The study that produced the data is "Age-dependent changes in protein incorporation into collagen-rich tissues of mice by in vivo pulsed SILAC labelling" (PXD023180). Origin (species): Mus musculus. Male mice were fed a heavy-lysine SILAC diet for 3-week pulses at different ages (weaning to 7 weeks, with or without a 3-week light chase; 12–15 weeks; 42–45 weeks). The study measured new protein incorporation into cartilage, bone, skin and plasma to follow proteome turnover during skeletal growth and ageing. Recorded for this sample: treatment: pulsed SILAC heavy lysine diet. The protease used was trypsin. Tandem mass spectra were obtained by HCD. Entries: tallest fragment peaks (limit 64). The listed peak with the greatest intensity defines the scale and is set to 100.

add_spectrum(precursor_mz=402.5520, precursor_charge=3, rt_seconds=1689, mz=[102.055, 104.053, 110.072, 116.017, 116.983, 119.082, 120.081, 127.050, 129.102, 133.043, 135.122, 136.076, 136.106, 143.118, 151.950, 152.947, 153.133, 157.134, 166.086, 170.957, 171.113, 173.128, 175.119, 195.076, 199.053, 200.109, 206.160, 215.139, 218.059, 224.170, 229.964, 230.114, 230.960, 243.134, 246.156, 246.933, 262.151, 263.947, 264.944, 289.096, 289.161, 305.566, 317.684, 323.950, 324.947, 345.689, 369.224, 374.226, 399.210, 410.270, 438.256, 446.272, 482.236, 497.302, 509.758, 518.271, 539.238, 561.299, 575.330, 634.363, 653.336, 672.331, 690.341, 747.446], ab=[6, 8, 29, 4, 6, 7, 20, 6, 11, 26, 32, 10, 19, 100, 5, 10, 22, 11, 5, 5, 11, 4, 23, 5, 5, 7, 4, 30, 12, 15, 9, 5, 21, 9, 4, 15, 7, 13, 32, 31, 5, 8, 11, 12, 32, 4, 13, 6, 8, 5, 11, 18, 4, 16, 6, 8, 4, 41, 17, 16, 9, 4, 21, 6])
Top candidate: GLC[Carbamidomethyl]GAIHSSVAK[Label:13C(6)] (almost certain, 99%)
PTMs: carbamidomethylation on C3 and a heavy SILAC label on K12
Chemical formula: C44[13C]6H86N16O16S
Theoretical neutral mass: 1204.6330 Da
Error: +1.0 ppm
Intensity explained: 42%
Backbone bonds with an ion: 8 of 11
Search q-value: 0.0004
Protein match: ATP synthase F(1) complex subunit gamma, mitochondrial (Atp5f1c, Q91VR2)
Species: Mus musculus
Observed mass: 1204.634 Da
Annotated peaks: imm H 110.072; imm C(cam) 133.043; y1-H2O 135.122; y1-NH3 136.106; a2 143.118; y1 153.133; b2 171.113; y2-H2O 206.160; y2 224.170; internal C[Carbamidomethyl]GA 289.096; y6(2+) 317.684; y7(2+) 374.226; y4 410.270; y9(2+) 438.256; y5 497.302; y10-NH3(2+) 509.758; y10(2+) 518.271; y6 634.363; y7 747.446